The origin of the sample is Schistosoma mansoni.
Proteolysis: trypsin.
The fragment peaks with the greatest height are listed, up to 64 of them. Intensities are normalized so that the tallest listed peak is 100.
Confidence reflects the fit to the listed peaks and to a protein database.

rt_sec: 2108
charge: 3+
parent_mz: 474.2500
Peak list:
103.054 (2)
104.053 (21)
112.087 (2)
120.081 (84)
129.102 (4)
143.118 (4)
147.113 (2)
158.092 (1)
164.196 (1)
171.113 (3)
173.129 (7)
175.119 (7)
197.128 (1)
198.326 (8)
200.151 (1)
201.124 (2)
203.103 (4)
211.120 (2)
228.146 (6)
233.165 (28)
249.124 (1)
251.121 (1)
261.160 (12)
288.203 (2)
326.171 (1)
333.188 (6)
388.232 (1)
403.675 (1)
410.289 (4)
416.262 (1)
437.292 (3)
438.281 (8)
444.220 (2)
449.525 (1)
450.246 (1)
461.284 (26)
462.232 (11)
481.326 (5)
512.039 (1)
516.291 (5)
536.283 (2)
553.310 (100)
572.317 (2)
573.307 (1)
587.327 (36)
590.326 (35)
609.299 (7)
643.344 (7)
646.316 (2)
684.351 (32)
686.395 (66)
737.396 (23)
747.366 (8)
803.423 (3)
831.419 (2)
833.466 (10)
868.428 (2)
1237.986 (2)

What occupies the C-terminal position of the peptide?
Lysine, i.e. K.

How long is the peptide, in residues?
The peptide has 12 residues.

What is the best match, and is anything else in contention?
RAPIDMFEGTRK
Reliability: 0.99

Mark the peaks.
{"104.053": "Imm-M", "112.087": "Imm-R-17", "120.081": "Imm-F", "129.102": "y1-18", "147.113": "y1", "200.151": "a2", "211.120": "b2-17", "228.146": "b2", "326.171": "int(PID)", "410.289": "a4", "438.281": "b4", "444.220": "int(EGTR)", "461.284": "y4", "536.283": "b5-17", "553.310": "b5", "572.317": "y5-18", "590.326": "y5", "684.351": "b6", "737.396": "y6", "803.423": "a7", "831.419": "b7", "868.428": "y7"}
Probable co-eluting peptide: LFVAQNVR, 2+, precursor 473.78. Ions: y1 175.119, b2 261.160, y3 388.232, y4 516.291, y5 587.327, y6 686.395, y7 833.466